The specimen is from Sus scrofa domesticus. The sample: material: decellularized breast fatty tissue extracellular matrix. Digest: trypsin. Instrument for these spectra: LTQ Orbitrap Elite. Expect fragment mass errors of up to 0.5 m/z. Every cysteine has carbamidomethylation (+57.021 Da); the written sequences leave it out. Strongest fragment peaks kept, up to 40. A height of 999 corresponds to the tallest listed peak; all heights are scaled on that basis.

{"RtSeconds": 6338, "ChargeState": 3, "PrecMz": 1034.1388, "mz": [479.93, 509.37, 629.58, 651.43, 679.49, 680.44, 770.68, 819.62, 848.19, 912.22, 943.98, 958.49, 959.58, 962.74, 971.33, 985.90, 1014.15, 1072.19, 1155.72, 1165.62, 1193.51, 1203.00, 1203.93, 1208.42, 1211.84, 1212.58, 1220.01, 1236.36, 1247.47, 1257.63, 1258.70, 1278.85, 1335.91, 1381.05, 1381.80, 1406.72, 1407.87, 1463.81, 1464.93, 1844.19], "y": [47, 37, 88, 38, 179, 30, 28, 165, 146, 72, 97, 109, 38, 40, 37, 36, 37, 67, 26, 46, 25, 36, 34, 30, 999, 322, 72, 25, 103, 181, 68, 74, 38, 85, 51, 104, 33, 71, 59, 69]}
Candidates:
1. GLP[Oxidation]GPP[Oxidation]GAP[Oxidation]GPQGFQGPPGEP[Oxidation]GEP[Oxidation]GASGP[Oxidation]MGPR: 30%
Precursor neutral mass: 3099.395 Da
Peak identities: 958.49 [y10]; 479.93 [y10 2+]; 1257.63 [y13]; 629.58 [y13 2+]; 819.62 [y17 2+]; 848.19 [y18 2+]; 912.22 [y19 2+]; 985.90 [y20 2+]; 1014.15 [y21 2+]; 1211.84 [y25 2+]; 1247.47 [y26 2+]; 1381.05 [y29 2+]; 679.49 [b8]; 1278.85 [b14]; 1406.72 [b15]; 1844.19 [b20]; 1072.19 [b23 2+]; 1236.36 [b27 2+]; 651.43 [a8]; 680.44 [b8 iso1]; 959.58 [y10 iso1]; 1258.70 [y13 iso1]; 1407.87 [b15 iso1]